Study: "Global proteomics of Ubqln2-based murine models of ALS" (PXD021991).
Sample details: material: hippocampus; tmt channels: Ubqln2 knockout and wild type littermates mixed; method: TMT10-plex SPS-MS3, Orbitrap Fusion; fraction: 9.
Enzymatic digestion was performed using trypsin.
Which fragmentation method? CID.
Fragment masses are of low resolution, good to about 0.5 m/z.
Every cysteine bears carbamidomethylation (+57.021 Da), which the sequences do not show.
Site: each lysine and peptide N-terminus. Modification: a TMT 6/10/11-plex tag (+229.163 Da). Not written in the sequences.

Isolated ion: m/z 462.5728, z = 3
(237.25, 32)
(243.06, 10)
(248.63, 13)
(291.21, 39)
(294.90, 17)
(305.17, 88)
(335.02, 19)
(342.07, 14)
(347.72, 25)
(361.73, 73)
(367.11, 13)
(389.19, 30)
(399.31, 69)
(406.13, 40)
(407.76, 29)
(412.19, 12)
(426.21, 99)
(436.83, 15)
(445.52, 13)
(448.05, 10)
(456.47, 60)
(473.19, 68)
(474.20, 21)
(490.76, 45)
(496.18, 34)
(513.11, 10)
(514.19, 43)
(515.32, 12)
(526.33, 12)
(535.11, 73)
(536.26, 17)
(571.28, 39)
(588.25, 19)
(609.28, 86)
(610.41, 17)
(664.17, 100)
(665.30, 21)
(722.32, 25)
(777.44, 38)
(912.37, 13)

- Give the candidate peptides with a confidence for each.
  HELLEEACR, almost certain

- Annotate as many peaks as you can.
  248.63 is b2^2+, 305.17 is b3^2+, 335.02 is y2, 361.73 is b4^2+, 367.11 is b1, 389.19 is y6^2+, 406.13 is y3, 426.21 is b5^2+, 436.83 is y7-18^2+, 445.52 is y7^2+, 456.47 is p-18^3+, 490.76 is b6^2+, 496.18 is b2, 526.33 is b7^2+, 535.11 is y4, 536.26 is y4 isotope, 609.28 is b3, 610.41 is b3 isotope, 664.17 is y5, 665.30 is y5 isotope, 722.32 is b4

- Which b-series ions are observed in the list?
  b1, b2, b3, b4, b5, b6 and b7.